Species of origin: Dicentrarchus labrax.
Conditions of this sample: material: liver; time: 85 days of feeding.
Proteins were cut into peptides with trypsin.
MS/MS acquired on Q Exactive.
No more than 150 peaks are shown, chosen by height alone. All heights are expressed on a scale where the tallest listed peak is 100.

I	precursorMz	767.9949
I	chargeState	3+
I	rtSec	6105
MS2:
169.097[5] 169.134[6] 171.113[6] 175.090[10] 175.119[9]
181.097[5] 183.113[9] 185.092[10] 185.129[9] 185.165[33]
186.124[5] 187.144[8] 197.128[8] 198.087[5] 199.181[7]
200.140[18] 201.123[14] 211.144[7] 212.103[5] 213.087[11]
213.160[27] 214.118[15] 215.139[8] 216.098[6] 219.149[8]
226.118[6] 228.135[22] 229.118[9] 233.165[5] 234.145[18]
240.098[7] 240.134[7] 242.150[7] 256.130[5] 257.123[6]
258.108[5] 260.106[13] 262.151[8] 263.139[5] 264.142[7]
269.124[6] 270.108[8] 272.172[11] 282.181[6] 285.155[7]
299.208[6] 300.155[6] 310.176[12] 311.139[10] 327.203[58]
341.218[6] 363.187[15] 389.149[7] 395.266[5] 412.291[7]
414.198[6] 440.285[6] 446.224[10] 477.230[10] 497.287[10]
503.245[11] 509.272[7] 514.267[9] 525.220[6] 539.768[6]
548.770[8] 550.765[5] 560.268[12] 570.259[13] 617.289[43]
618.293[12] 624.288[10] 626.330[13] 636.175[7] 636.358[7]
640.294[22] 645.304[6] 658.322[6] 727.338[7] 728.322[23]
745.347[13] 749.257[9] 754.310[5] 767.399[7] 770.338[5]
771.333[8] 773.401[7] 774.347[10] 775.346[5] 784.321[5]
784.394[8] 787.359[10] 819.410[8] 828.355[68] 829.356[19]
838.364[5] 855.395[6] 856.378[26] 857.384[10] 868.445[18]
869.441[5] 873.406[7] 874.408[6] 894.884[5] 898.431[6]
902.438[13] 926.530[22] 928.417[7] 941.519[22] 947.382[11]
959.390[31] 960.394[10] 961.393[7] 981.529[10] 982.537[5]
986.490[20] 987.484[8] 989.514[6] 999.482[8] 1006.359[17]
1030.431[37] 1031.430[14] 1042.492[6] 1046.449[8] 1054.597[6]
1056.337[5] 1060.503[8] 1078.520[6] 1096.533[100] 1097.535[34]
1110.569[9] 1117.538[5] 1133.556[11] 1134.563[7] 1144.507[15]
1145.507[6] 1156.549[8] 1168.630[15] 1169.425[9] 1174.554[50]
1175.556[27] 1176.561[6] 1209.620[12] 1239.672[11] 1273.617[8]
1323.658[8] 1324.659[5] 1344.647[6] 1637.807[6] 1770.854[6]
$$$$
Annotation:
234.145 → y2 +SK
175.090 → y3++ +D
446.224 → y4 +P
503.245 → y5 +G
560.268 → y6 +G
617.289 → y7 +G
745.347 → y8 +Q
873.406 → y9 +Q
986.490 → y10 +I
1133.556 → y11 +F
229.118 → b2 +ID
389.149 → b3 +C(+57.02)
749.257 → b6 +DNM
1006.359 → b8 +EQ
1169.425 → b9 +Y
727.338 → y8-H2O
728.322 → y8-NH3
855.395 → y9-H2O
856.378 → y9-NH3
201.123 → a2
212.103 → int. GGP
269.124 → int. GGGP
270.108 → int. GPD
618.293 → y7 13C
857.384 → y9-NH3 13C
874.408 → y9 13C
1134.563 → y11 13C
Potential peptides:
1) IDC(+57.02)DNMEQYFIQQGGGPDSK [99%]
Mods: carbamidomethylation on C3
Calculated monoisotopic mass: 2300.9678 Da
Mass error: -2.1 ppm
Cleavages seen: 14 of 19
Residues the ladder does not order: I1-D2, D4-M6, E7-Q8, S19-K20
Likely co-fragmented peptide: FVIHEFEGTGGVAMGMYNTDK, charge 3, m/z 768.36; its peaks: y3 363.187, y4 477.230, b4 497.287, b5 626.330, y5 640.294, y6 771.333, b6 773.401, y7 828.355, b7 902.438, y8 959.390, y9 1030.431, b9 1060.503, b10 1117.538, b11 1174.554, b12 1273.617